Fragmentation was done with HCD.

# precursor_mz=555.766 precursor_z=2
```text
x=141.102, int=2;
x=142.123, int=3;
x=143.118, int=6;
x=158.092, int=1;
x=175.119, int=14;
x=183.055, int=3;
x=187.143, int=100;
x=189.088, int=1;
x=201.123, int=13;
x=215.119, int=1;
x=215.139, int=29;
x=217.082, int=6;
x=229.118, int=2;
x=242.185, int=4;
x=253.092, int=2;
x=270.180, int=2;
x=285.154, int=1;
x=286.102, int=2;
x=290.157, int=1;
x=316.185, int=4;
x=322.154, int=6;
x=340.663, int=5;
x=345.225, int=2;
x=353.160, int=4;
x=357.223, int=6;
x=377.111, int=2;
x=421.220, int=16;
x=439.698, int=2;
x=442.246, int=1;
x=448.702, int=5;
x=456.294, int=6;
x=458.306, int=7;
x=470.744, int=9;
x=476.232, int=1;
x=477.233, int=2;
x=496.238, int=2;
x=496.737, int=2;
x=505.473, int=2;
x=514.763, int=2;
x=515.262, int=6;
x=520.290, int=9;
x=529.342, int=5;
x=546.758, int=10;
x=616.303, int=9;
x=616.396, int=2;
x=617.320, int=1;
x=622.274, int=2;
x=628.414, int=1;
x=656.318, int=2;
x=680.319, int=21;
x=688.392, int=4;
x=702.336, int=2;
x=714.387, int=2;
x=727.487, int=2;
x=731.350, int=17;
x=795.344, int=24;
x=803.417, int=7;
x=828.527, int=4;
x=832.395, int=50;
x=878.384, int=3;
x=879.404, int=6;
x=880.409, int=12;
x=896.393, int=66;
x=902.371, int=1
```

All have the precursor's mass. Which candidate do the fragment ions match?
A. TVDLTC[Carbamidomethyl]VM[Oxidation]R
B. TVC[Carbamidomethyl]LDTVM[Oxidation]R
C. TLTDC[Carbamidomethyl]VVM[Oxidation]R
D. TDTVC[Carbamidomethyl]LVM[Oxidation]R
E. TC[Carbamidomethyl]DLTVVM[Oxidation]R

C, which is TLTDC[Carbamidomethyl]VVM[Oxidation]R. The b and y ion matches total 4 for A, 4 for B, 11 for C, 4 for D and 5 for E.

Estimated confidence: almost certain
What each peak is:
y1-NH3 158.092
y1 175.119
a2 187.143
internal TD-CO 189.088
b2 215.139
internal TD 217.082
b3 316.185
y2 322.154
y5++ 340.663
y3-CH4SO 357.223
internal TDC[Carbamidomethyl] 377.111
y3 421.220
y7-H2O++ 439.698
y7++ 448.702
y4-CH4SO 456.294
y8-H2O++ 496.238
y8-H2O++ isotope 496.737
y4 520.290
precursor-H2O++ 546.758
y5 680.319
y6-CH4SO 731.350
y6 795.344
y7-CH4SO 832.395
y7-H2O 878.384
y7 896.393